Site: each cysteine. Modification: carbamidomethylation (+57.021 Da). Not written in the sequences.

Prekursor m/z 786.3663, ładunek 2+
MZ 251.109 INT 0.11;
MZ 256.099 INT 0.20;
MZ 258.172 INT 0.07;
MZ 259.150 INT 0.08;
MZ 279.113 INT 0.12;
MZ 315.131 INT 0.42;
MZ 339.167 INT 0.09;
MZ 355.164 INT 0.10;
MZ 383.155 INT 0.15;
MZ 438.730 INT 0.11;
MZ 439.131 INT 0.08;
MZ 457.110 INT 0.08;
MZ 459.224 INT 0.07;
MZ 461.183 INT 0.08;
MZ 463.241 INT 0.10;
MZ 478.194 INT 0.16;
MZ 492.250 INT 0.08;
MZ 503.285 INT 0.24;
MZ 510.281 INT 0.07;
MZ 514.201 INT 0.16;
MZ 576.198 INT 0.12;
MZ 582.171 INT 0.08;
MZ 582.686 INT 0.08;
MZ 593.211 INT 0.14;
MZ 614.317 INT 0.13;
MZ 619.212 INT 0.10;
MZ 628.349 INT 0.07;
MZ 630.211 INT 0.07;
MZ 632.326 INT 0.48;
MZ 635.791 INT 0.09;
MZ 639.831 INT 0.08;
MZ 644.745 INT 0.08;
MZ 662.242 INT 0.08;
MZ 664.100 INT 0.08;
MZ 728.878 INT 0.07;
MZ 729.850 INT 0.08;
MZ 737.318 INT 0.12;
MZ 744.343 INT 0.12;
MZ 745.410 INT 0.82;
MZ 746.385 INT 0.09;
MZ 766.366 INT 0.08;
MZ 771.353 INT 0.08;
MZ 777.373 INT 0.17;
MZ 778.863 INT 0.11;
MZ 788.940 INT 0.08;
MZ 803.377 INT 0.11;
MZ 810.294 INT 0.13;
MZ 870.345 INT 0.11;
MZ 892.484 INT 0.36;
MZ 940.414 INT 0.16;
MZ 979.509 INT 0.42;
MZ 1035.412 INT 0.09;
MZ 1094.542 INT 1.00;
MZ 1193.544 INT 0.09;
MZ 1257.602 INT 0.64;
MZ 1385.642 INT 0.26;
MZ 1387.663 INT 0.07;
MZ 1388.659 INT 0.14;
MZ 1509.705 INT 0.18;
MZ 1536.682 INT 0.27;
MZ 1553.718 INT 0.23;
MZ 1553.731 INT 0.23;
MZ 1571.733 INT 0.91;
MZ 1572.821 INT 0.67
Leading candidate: NAEYDSFLEDIQK
Estimated probability: 0.99
Modifications: none | Monoisotopic mass: 1570.7151 Da | Mass error: +1.9 ppm | Matched intensity: 52% | Backbone bonds with an ion: 7 of 12 | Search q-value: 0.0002 | Neutral mass: 1570.718 Da | Residues the ladder does not order: N1-E3, D10-K13
Assignments:
MZ 251.109 INT 0.11 [?];
MZ 256.099 INT 0.20 [?];
MZ 258.172 INT 0.07 [?];
MZ 259.150 INT 0.08 [?];
MZ 279.113 INT 0.12 [?];
MZ 315.131 INT 0.42 [b3];
MZ 339.167 INT 0.09 [?];
MZ 355.164 INT 0.10 [?];
MZ 383.155 INT 0.15 [?];
MZ 438.730 INT 0.11 [?];
MZ 439.131 INT 0.08 [?];
MZ 457.110 INT 0.08 [?];
MZ 459.224 INT 0.07 [?];
MZ 461.183 INT 0.08 [?];
MZ 463.241 INT 0.10 [?];
MZ 478.194 INT 0.16 [b4];
MZ 492.250 INT 0.08 [?];
MZ 503.285 INT 0.24 [y4];
MZ 510.281 INT 0.07 [?];
MZ 514.201 INT 0.16 [?];
MZ 576.198 INT 0.12 [b5-NH3];
MZ 582.171 INT 0.08 [?];
MZ 582.686 INT 0.08 [?];
MZ 593.211 INT 0.14 [b5];
MZ 614.317 INT 0.13 [y5-H2O];
MZ 619.212 INT 0.10 [?];
MZ 628.349 INT 0.07 [?];
MZ 630.211 INT 0.07 [?];
MZ 632.326 INT 0.48 [y5];
MZ 635.791 INT 0.09 [?];
MZ 639.831 INT 0.08 [?];
MZ 644.745 INT 0.08 [?];
MZ 662.242 INT 0.08 [b6-H2O];
MZ 664.100 INT 0.08 [?];
MZ 728.878 INT 0.07 [?];
MZ 729.850 INT 0.08 [?];
MZ 737.318 INT 0.12 [?];
MZ 744.343 INT 0.12 [?];
MZ 745.410 INT 0.82 [y6];
MZ 746.385 INT 0.09 [?];
MZ 766.366 INT 0.08 [?];
MZ 771.353 INT 0.08 [?];
MZ 777.373 INT 0.17 [precursor-H2O++];
MZ 778.863 INT 0.11 [?];
MZ 788.940 INT 0.08 [?];
MZ 803.377 INT 0.11 [?];
MZ 810.294 INT 0.13 [b7-NH3];
MZ 870.345 INT 0.11 [?];
MZ 892.484 INT 0.36 [y7];
MZ 940.414 INT 0.16 [b8];
MZ 979.509 INT 0.42 [y8];
MZ 1035.412 INT 0.09 [?];
MZ 1094.542 INT 1.00 [y9];
MZ 1193.544 INT 0.09 [?];
MZ 1257.602 INT 0.64 [y10];
MZ 1385.642 INT 0.26 [?];
MZ 1387.663 INT 0.07 [?];
MZ 1388.659 INT 0.14 [?];
MZ 1509.705 INT 0.18 [?];
MZ 1536.682 INT 0.27 [?];
MZ 1553.718 INT 0.23 [?];
MZ 1553.731 INT 0.23 [?];
MZ 1571.733 INT 0.91 [precursor];
MZ 1572.821 INT 0.67 [?]

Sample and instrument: Enzymatic digestion was performed using trypsin. Run on timsTOF Pro.